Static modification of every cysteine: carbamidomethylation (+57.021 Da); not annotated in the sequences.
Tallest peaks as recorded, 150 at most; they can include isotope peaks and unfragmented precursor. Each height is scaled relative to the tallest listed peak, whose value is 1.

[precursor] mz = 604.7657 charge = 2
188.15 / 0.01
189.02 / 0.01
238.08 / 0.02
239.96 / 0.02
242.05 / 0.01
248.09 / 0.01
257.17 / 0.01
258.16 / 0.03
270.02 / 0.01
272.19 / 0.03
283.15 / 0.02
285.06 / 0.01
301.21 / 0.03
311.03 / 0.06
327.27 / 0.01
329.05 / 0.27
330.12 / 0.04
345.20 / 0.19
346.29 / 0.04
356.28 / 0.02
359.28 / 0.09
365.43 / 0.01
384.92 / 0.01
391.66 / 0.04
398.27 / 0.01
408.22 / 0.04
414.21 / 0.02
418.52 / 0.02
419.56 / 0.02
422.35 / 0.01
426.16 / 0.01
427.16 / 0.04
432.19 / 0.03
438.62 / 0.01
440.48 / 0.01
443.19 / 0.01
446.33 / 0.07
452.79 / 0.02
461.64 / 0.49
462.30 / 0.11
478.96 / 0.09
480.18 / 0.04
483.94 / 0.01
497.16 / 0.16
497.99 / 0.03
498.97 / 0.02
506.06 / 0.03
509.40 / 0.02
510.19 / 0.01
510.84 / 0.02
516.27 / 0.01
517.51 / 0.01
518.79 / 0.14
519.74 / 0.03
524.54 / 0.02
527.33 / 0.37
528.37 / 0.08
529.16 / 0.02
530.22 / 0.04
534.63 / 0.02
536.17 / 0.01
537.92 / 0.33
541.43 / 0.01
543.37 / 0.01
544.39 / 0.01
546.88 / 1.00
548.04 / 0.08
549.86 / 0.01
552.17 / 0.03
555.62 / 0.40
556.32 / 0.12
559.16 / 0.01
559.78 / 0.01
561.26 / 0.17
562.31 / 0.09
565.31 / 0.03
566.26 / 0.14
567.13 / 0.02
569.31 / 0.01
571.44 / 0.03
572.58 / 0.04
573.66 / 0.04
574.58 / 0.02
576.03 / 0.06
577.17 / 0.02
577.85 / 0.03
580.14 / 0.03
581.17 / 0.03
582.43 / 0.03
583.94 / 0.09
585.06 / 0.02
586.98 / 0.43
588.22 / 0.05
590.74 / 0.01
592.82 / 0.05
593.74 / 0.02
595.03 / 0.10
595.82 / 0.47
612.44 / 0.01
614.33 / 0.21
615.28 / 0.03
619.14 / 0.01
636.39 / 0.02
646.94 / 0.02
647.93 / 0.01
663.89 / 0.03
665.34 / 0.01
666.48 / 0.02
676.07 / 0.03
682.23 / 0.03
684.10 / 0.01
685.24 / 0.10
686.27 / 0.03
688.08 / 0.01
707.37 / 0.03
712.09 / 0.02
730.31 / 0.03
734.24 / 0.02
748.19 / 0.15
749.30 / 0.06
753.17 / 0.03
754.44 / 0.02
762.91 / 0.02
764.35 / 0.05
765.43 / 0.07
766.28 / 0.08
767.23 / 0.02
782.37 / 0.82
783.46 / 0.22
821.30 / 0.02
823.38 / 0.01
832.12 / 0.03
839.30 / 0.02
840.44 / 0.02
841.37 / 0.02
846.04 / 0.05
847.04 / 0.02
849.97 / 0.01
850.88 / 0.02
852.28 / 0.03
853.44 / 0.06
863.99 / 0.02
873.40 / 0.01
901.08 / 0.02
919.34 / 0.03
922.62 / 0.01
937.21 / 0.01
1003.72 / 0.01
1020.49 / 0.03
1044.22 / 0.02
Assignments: y2 +PR 272.19; y3 +S 359.28; y5 +PA 527.33; y6 +S 614.33; y7 +A 685.24; y8 +P 782.37; y9 +A 853.44; y10 +S(ph) 1020.49; b6 595.03; b7 +S 682.23; y8-18 764.35; y10-98^2 461.64; b3-98 258.16; b4-98 329.05; b5-98 426.16; b5-18 506.06; b6-98 497.16; b10-18 919.34; precursor-98^2 555.62; precursor-18^2 595.82; b6-98 isotope 497.99; y5 isotope 528.37; y6 isotope 615.28; y7 isotope 686.27; y8 isotope 783.46
Assignment: TSS(ph)APASPASPR [medium]; else TS(ph)SAPASPASPR [very low]
The peaks do not settle the modification site.
Protein: SH2B adapter protein 3 (Sh2b3, O09039)

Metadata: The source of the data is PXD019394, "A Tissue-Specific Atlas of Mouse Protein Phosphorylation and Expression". The sample comes from Mus musculus. Tissue protein extracts separated by SDS-PAGE (65 µg), gel slices digested in-gel with trypsin; phosphopeptides enriched by SCX fractionation and IMAC; LC-MS/MS on LTQ-Velos-Orbitrap. Experimental condition: run type: fraction series; material: testis; extract: phosphopeptides, SCX-IMAC enrichment; fraction: 4. Protein cleavage by trypsin. Dissociation method: CID. The fragment scans are low resolution (about ±0.5 m/z).